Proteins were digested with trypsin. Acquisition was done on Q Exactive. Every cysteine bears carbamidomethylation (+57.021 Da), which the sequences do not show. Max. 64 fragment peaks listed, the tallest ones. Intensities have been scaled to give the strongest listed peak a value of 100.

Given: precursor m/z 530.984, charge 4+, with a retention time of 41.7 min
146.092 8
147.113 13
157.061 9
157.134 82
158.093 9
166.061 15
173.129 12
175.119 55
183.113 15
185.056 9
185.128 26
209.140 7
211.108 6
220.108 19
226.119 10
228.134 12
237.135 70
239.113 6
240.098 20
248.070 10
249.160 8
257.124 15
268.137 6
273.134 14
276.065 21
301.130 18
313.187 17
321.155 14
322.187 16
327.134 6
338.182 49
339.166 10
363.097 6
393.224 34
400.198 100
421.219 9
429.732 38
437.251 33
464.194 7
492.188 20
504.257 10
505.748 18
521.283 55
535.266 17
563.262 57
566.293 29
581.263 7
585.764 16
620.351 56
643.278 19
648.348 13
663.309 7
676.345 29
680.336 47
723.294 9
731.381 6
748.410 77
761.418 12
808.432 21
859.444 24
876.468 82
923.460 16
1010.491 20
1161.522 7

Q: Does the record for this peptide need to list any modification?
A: None to report.

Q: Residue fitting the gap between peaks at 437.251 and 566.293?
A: The distance between the peaks is 129.042, which fits the residue mass of glutamate (E), 129.043.

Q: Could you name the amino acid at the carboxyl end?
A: Arginine, R.

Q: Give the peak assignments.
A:
400.198,b3
237.135,b2
563.262,b4
175.119,y1
338.182,y2
680.336,y5
437.251,y3
566.293,y4
676.345,b5
808.432,y6
276.065,int CD
1010.491,y8
643.278,y10^2
301.130,int HY
505.748,y8^2
535.266,a4
585.764,y9^2
923.460,y7
273.134,int HY-28
321.155,y2-17
648.348,a5
248.070,int CS
158.093,y1-17
723.294,y11^2
663.309,y5-17
209.140,a2
464.194,int HYY
363.097,int DCS
327.134,int YY

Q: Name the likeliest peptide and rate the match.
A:
1. VHYYLCDCSDKNEVYR (99%)

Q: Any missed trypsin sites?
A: Missed after K11; count 1.

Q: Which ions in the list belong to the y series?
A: y1, y2, y3, y4, y5, y6, y7, y8, y9, y10 and y11.